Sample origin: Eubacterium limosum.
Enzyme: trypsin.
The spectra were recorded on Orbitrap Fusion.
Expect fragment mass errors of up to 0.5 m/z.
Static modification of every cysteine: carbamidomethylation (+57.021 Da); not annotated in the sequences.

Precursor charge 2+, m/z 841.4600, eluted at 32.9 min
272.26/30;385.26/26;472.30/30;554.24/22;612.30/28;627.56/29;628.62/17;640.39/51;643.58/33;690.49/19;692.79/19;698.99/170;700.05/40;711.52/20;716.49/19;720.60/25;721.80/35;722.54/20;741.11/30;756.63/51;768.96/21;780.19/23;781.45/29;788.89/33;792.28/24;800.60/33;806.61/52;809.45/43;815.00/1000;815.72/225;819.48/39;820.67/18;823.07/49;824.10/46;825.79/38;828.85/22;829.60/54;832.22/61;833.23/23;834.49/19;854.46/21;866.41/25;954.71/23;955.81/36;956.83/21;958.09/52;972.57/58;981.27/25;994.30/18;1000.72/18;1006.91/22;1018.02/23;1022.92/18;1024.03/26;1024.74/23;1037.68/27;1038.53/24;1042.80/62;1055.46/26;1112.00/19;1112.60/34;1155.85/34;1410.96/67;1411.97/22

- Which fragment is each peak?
  272.26 -> y2+ | 627.56 -> y5+ | 955.81 -> y8+ | 1042.80 -> y9+ | 1155.85 -> y10+ | 698.99 -> y13++ | 756.63 -> y14++ | 640.39 -> b7+ | 1410.96 -> b14+ | 1024.74 -> y9-H2O+ | 1037.68 -> b11-H2O+ | 800.60 -> a9+ | 956.83 -> y8+ iso1 | 1411.97 -> b14+ iso1

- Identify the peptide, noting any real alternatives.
  IGDPGSLSTNLELIPR [99%]

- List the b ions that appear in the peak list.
  b7 and b14.

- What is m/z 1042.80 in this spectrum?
  Ion y9+ is the peak at m/z 1042.80: the last 9 residues (STNLELIPR), charge 1+.

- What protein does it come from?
  Collagen adhesin (B2M23_06050, A0AAC9W2M0), residues 524 to 539.